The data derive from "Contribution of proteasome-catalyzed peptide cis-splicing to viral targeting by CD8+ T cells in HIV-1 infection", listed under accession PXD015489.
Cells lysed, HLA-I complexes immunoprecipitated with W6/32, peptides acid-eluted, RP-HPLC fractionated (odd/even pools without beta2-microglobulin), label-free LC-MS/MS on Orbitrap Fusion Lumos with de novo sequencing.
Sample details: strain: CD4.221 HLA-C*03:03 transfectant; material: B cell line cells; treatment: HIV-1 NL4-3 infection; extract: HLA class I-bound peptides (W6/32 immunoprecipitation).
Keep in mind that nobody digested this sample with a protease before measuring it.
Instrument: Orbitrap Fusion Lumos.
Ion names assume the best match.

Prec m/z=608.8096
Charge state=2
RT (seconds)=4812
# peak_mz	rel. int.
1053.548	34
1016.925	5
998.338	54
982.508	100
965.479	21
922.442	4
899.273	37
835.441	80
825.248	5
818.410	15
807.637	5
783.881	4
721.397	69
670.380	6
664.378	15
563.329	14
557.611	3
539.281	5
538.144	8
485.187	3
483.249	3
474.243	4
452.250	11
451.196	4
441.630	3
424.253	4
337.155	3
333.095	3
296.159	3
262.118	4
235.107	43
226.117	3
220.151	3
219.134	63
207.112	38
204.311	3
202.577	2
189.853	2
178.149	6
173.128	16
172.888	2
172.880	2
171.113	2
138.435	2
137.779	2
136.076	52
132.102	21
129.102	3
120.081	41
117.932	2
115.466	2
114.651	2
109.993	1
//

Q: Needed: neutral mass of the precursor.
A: Neutral mass: 1215.605 Da; formula: (m/z − 1.00728) × 2.

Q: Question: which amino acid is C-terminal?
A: Leucine or isoleucine [L/I].

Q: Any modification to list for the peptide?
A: The answer is no.

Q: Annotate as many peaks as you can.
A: 982.51 = y8+, 835.44 = y7+, 721.40 = y6+, 136.08 = imm(Y), 235.11 = b2+, 120.08 = imm(F), 207.11 = a2+, 1053.55 = y9+, 132.10 = y1+, 965.48 = y8-NH3+, 818.41 = y7-NH3+, 664.38 = y5+, 563.33 = y4+, 262.12 = internal FN, 483.25 = y8-NH3++

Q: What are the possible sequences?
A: {"YAFNGTQRFL": 0.99}

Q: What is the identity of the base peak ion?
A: The identity of the m/z 982.508 peak is y8+: the last 8 residues (FNGTQRFL), charge 1+.

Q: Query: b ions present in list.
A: b2.

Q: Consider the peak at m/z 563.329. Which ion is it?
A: It is y4+ at m/z 563.329: the last 4 residues (QRFL), charge 1+.

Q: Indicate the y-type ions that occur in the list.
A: y1, y4, y5, y6, y7, y8 and y9.